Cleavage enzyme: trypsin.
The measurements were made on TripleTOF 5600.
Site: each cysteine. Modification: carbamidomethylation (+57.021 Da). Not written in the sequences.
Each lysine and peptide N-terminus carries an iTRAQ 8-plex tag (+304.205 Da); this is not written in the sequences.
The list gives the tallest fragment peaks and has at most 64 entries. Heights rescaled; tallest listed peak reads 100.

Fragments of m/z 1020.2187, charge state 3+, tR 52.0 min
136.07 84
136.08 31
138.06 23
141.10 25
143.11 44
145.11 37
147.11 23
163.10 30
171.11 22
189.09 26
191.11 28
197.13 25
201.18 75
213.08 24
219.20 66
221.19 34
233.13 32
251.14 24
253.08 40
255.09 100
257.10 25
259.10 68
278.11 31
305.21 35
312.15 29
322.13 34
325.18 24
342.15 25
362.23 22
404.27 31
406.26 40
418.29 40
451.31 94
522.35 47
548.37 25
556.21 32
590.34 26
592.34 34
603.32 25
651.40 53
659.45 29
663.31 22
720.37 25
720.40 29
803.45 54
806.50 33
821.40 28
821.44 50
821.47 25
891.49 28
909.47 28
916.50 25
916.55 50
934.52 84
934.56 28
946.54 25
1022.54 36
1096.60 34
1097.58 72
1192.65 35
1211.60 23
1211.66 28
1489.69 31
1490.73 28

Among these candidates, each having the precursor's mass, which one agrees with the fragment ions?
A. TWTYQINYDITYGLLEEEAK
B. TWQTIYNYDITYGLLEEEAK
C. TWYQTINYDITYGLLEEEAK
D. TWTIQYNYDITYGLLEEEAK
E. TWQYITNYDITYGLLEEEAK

B
Looking at matched b and y ions, we get 8 for A, 11 for B, 8 for C, 9 for D and 9 for E.

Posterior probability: 0.99
Peak labels: immonium Y 136.07, int. TYG 322.13, b1 406.26, y1 451.31, y2 522.35, b2 592.34, y3 651.40, y10-NH3++ 720.37, b3 720.40, b4 821.44, y5 909.47, b5-H2O 916.50, b5 934.52, y6 1022.54, b6 1097.58, y8 1192.65, b9 1489.69